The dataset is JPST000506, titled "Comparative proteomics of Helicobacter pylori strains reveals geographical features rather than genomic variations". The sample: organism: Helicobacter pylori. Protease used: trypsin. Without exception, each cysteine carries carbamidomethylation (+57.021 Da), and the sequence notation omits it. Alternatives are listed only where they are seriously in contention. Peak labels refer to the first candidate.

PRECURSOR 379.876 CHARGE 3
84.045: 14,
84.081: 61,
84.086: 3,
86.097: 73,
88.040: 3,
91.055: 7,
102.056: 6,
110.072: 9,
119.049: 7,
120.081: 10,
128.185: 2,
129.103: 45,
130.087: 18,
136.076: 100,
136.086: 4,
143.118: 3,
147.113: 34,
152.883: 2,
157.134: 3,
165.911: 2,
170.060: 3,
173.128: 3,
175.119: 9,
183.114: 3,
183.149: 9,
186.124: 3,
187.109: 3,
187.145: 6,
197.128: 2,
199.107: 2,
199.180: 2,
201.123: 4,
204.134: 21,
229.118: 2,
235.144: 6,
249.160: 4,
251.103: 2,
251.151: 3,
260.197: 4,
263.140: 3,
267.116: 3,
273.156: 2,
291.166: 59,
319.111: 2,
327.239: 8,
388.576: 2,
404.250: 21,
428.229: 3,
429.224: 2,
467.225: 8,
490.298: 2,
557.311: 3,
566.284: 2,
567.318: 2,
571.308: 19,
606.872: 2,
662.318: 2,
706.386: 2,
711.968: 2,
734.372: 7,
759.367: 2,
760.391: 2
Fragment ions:
- 147.113: y1 +K
- 204.134: y2 +G
- 291.166: y3 +S
- 404.250: y4 +L
- 567.318: y5 +Y
- 327.239: b3 +KVV
- 571.308: b5 +ED
- 734.372: b6 +Y
- 129.103: y1-H2O
- 130.087: y1-NH3
- 186.124: y2-H2O
- 187.109: y2-NH3
- 273.156: y3-H2O
- 173.128: int(LS-CO)
- 183.114: int(LS-H2O)
- 201.123: int(LS)
- 229.118: int(VE)
- 84.045: imm(E-H2O)
- 84.081: imm(K-NH3)
- 86.097: imm(L/I)
- 88.040: imm(D)
- 102.056: imm(E)
- 136.076: imm(Y)
Call: KVVEDYLSGK
Posterior probability: 99%
Lower-ranked matches: nothing close
PTMs: none
Molecular formula: C51H84N12O17
Calculated mass: 1136.6077 Da
Intensity explained: 78%
Cleavages seen: 6 of 9
Species: Helicobacter pylori
Stretches of unproven order: K1-V3, E4-D5